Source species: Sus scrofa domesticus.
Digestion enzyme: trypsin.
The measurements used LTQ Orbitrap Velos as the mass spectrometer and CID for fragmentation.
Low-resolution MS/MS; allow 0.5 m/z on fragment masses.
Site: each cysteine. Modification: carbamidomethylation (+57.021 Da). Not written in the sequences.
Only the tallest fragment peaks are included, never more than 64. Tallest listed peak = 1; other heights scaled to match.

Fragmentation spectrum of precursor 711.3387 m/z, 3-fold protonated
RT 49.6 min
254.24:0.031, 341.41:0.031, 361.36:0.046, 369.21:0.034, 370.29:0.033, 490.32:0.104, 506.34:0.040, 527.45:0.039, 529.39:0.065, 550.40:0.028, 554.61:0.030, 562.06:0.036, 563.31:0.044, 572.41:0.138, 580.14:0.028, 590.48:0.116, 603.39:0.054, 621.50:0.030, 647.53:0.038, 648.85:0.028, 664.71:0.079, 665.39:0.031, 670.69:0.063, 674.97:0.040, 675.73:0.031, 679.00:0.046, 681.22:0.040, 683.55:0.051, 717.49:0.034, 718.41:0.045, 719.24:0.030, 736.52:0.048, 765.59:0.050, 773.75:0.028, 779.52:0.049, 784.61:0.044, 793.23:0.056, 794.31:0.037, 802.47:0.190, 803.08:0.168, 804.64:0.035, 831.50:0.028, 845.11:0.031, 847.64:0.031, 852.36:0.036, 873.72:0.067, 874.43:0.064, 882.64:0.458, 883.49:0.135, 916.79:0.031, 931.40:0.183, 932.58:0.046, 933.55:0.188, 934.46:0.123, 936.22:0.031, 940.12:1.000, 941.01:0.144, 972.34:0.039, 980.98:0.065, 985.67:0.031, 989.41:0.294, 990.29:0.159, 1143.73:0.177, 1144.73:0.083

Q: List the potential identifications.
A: {"GPVDCGW[Dioxidation]GKPISENLESVR": 0.90}

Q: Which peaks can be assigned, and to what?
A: {"254.24": "b3", "361.36": "y3", "369.21": "b4", "490.32": "y4", "572.41": "y10 2+", "603.39": "y5", "717.49": "y6", "802.47": "y14 2+", "882.64": "y15 2+", "931.40": "y16-NH3 2+ or y16-H2O 2+", "933.55": "y8", "934.46": "y8 13C", "940.12": "y16 2+", "989.41": "b9 or y17 2+", "1143.73": "y10", "1144.73": "y10 13C"}

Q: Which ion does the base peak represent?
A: It is y16 2+ at m/z 940.12: the last 16 residues (DCGWGKPISENLESVR), charge 2+.

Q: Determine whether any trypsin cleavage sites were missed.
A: Zero.

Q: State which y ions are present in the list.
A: y3, y4, y5, y6, y8, y10, y14, y15 and y16.

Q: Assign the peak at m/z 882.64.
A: For m/z 882.64, the assignment is y15 2+: the last 15 residues (CGWGKPISENLESVR), charge 2+.